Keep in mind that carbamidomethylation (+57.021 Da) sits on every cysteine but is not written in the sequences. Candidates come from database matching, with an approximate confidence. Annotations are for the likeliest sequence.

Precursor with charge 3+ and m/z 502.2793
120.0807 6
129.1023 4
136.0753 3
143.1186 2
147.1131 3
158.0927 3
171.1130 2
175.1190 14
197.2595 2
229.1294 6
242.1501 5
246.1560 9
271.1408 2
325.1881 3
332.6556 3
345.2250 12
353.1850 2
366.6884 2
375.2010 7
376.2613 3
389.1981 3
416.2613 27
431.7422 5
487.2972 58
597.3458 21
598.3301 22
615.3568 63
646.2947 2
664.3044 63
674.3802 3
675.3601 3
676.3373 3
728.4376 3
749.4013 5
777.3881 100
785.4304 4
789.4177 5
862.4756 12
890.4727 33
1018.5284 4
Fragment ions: 175.1190 y1 +R | 246.1560 y2 +A | 345.2250 y3 +V | 416.2613 y4 +A | 487.2972 y5 +A | 615.3568 y6 +Q | 728.4376 y7 +I | 664.3044 b6 | 332.6556 b6++ | 777.3881 b7 +L | 389.1981 b7++ | 890.4727 b8 +I | 1018.5284 b9 +Q | 158.0927 y1-NH3 | 229.1294 y2-NH3 | 598.3301 y6-NH3 | 646.2947 b6-H2O | 862.4756 a8 | 143.1186 int. AV-CO | 171.1130 int. AV | 242.1501 int. IQ | 271.1408 int. QAA | 136.0753 imm(Y)
Proposed peptide: TGYRADLIQAAVAR (very high, 99%)
PTMs: none
Matched intensity: 85%
Bonds covered: 8 of 13
Neutral mass: 1503.816 Da

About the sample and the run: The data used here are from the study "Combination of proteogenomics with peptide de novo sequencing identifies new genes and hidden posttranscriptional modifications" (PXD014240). This sample is of Sordaria macrospora origin. Sample details: strain: R19027 (wild type); genotype: wild type; genome: PRJNA391581; material: mycelium; time: 7 days; medium: BMM liquid medium; method: trypsin digestion, pH 8. The digesting enzyme was trypsin.